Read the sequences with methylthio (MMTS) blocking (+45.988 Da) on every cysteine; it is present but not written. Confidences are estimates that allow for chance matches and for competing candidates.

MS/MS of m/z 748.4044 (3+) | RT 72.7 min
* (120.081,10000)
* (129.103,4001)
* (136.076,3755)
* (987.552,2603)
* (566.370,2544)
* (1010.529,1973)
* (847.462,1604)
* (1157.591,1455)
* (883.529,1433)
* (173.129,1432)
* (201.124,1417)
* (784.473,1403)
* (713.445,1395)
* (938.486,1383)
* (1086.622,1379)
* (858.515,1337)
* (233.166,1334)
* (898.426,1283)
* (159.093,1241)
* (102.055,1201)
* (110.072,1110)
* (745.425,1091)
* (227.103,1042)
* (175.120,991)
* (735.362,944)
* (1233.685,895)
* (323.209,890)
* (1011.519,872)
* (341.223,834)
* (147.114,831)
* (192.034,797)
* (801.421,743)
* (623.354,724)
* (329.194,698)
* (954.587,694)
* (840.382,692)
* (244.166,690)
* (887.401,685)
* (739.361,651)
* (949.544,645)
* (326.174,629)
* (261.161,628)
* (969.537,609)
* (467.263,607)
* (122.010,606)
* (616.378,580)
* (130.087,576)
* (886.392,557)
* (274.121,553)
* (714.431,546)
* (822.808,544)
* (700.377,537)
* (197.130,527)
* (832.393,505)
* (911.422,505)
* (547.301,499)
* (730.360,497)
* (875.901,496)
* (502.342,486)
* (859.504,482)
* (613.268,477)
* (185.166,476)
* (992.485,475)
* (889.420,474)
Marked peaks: 147.11 is y1, 616.38 is y5, 745.43 is y6, 858.52 is y7, 987.55 is y8, 1086.62 is y9, 1233.69 is y10, 502.34 is b4, 847.46 is b7, 1010.53 is b8, 1157.59 is b9, 129.10 is y1-18, 130.09 is y1-17, 969.54 is y8-18, 102.06 is immonium E, 120.08 is immonium F, 136.08 is immonium Y
Candidate: KFILSEEYFVELENNLKK
Estimated confidence: 99%
Mods: none
Formula: C105H163N23O31
Monoisotopic mass: 2242.1885 Da
Mass error: +1.3 ppm
Bonds covered: 9 of 17
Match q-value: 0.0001
Neutral mass: 2242.191 Da

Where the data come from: Taxonomy: Saccharomyces cerevisiae. The proteins had been digested by trypsin.